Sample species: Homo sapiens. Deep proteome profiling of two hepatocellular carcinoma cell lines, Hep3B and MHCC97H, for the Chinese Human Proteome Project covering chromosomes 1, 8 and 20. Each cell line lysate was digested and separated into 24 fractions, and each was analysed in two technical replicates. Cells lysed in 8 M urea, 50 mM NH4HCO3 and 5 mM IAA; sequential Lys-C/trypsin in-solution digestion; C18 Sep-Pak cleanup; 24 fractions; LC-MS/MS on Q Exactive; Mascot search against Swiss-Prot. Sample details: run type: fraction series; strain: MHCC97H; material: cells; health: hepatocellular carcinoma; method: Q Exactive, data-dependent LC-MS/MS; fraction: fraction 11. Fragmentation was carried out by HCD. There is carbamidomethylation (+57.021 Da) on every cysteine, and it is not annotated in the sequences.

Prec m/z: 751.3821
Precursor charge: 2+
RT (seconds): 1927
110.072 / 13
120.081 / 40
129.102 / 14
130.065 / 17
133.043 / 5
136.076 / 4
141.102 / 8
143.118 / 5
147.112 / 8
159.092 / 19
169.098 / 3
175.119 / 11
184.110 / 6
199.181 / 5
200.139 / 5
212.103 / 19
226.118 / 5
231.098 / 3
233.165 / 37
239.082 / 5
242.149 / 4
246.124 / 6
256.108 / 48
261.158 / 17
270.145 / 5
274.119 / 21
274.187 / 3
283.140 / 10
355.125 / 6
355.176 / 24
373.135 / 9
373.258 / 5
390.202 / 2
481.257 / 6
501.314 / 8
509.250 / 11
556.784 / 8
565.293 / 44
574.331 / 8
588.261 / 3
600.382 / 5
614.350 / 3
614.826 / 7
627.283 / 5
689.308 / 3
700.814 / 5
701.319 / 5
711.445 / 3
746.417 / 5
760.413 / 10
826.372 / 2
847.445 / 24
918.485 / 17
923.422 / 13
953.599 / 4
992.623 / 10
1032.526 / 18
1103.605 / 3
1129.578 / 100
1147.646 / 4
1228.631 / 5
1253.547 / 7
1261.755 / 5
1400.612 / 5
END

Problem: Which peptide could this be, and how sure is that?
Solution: WSVPNASCVQVVR
Probability: 99%

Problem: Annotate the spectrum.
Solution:
133.04 → Imm-C(cam)
159.09 → Imm-W
175.12 → y1
184.11 → int PN-CO
212.10 → int PN
246.12 → a2
256.11 → b2-H2O
274.12 → b2
274.19 → y2
283.14 → int PNA
355.18 → b3-H2O
373.26 → y3
501.31 → y4
556.78 → y10-NH3 2+
565.29 → y10 2+
600.38 → y5
614.83 → y11 2+
760.41 → y6
847.45 → y7
918.49 → y8
1032.53 → y9
1129.58 → y10

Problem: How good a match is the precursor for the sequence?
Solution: theoretical_mz=751.3826; error=-0.7 ppm.

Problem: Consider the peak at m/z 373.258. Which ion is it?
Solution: Peak m/z 373.258 -> y3: the last 3 residues (VVR), charge 1+.

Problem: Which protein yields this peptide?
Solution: Pre-mRNA-processing factor 19 (PRPF19, Q9UMS4), residues 291 to 303.

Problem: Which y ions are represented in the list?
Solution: y1, y2, y3, y4, y5, y6, y7, y8, y9, y10 and y11.